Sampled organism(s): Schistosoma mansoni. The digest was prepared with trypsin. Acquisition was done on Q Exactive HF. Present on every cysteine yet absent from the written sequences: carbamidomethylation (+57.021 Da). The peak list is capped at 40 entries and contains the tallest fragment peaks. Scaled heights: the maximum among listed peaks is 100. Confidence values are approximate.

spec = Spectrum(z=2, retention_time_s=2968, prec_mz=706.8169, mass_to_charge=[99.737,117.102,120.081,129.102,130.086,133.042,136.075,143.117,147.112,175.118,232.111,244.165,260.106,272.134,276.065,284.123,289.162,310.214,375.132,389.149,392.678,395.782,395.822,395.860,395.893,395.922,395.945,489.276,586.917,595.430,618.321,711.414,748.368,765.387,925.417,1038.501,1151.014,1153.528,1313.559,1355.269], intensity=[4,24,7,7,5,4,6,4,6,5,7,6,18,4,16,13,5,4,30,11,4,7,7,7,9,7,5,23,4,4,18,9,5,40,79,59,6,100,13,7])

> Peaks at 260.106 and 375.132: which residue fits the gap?
A residue mass of 115.027, that of aspartate (D), matches the observed gap of 115.026.

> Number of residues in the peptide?
It contains 11 residues.

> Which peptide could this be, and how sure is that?
VCDLCFESINR
P(correct): 99%
Not ruled out: n/a

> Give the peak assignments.
120.081 = immonium F, 133.042 = immonium C(cam), 175.118 = y1, 232.111 = a2, 260.106 = b2, 272.134 = y2-NH3, 276.065 = internal-CD, 289.162 = y2, 375.132 = b3, 389.149 = internal-CDL, 489.276 = y4, 618.321 = y5, 748.368 = y6-NH3, 765.387 = y6, 925.417 = y7, 1038.501 = y8, 1153.528 = y9, 1313.559 = y10

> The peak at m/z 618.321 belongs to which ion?
At m/z 618.321 the ion is y5, which denotes the last 5 residues (ESINR), charge 1+.

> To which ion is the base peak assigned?
The peak at m/z 1153.528 is y9: the last 9 residues (DLCFESINR), charge 1+.